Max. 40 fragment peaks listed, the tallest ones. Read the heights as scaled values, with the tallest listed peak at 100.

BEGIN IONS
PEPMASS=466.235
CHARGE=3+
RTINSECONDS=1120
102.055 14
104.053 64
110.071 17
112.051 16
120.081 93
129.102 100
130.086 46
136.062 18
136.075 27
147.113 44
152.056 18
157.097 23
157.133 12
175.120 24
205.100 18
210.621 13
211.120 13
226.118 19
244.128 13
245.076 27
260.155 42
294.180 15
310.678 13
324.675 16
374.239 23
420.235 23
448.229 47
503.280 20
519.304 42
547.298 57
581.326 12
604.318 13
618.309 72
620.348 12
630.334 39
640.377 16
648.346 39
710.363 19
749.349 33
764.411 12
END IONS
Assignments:
y1 +K: 147.113
y3 +LN: 374.239
y4 +E: 503.280
y5 +D: 618.309
y6 +M: 749.349
b4: 448.229
b5 +V: 547.298
b6 +T: 648.346
b6(2+): 324.675
y1-H2O: 129.102
y1-NH3: 130.086
y2-NH3: 244.128
b2-NH3: 211.120
b6-H2O: 630.334
a4: 420.235
a5: 519.304
a6: 620.348
internal DE: 245.076
imm E: 102.055
imm M: 104.053
imm Y: 136.075
Peptide call: ARGYVTMDELNK (confidence 0.99)
Elemental formula: C59H97N17O20S; Intensity explained: 65%; Source protein: RNA polymerase sigma factor RpoD (rpoD, P52324); Location: 38-49; Measured neutral mass: 1395.683 Da; Order not fixed by the main ion series: A1-Y4, L10-N11

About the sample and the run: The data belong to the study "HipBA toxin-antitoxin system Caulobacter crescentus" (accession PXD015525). Sample from Caulobacter vibrioides NA1000. Sample details: strain: NA1000; material: cells; genotype: wild type; time: exponential phase; medium: PYE; extract: SCX fraction, IMAC phosphopeptide enrichment. Enzymatic digestion was performed using trypsin. Fragmentation: HCD; instrument: Q Exactive.